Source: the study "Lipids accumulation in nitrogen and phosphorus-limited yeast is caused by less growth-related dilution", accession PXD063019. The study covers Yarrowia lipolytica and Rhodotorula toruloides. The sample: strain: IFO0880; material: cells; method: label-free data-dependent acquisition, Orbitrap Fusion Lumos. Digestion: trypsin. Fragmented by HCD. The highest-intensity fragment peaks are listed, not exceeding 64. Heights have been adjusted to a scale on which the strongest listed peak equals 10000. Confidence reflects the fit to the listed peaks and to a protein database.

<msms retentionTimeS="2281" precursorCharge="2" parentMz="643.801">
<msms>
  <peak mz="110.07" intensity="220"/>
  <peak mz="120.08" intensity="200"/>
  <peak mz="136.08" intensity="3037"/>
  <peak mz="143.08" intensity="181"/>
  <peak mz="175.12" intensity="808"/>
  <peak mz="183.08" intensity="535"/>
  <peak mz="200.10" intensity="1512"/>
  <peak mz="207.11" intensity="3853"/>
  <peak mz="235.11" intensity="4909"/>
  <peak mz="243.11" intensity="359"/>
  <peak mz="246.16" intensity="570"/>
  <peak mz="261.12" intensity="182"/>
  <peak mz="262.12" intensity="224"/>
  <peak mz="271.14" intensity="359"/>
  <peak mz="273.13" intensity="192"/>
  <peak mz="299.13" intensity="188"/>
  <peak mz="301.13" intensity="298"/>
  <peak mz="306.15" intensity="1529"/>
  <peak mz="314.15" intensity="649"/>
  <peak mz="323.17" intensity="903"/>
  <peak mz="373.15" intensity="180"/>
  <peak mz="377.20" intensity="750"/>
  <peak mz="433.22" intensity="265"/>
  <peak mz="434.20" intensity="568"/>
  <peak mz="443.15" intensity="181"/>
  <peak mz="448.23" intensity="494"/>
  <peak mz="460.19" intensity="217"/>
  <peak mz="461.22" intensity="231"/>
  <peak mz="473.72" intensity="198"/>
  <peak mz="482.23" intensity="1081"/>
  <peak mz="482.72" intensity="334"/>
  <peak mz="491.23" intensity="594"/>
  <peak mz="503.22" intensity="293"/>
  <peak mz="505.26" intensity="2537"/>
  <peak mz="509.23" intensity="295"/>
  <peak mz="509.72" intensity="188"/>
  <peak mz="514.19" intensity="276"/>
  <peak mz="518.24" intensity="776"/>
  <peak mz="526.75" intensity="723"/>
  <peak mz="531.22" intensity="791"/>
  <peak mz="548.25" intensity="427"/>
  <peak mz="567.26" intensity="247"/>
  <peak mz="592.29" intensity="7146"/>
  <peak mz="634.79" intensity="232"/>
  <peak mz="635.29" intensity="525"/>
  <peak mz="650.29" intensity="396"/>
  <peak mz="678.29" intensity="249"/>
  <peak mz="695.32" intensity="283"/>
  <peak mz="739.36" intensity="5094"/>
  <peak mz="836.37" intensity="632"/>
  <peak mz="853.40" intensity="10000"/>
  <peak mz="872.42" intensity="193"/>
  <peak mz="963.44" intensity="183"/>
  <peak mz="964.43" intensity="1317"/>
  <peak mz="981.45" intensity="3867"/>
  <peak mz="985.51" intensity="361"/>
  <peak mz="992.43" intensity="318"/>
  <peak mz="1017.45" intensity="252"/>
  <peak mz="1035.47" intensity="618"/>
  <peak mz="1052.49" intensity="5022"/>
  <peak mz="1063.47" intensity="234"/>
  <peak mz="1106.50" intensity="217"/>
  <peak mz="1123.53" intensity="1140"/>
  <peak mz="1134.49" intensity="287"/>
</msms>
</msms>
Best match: YAAQNFSGAMAR (99%)
Matched intensity: 90%
Stretches of unproven order: none
Fragment matches: 175.12 y(1) | 246.16 y(2) | 377.20 y(3) | 448.23 y(4) | 505.26 y(5) | 592.29 y(6) | 739.36 y(7) | 853.40 y(8) | 981.45 y(9) | 491.23 y(9)²⁺ | 1052.49 y(10) | 526.75 y(10)²⁺ | 1123.53 y(11) | 235.11 b(2) | 306.15 b(3) | 434.20 b(4) | 548.25 b(5) | 695.32 b(6) | 836.37 y(8)-NH3 | 964.43 y(9)-NH3 | 482.23 y(9)-H2O²⁺ | 482.72 y(9)-NH3²⁺ | 1035.47 y(10)-NH3 | 518.24 y(10)-NH3²⁺ | 1106.50 y(11)-NH3 | 531.22 b(5)-NH3 | 678.29 b(6)-NH3 | 207.11 a(2) | 634.79 p-H2O²⁺ | 635.29 p-NH3²⁺ | 143.08 int(AA) | 200.10 int(AQ) | 243.11 int(QN) | 262.12 int(NF) | 271.14 int(AAQ) | 314.15 int(AQN) | 461.22 int(AQNF) | 120.08 immonium F | 136.08 immonium Y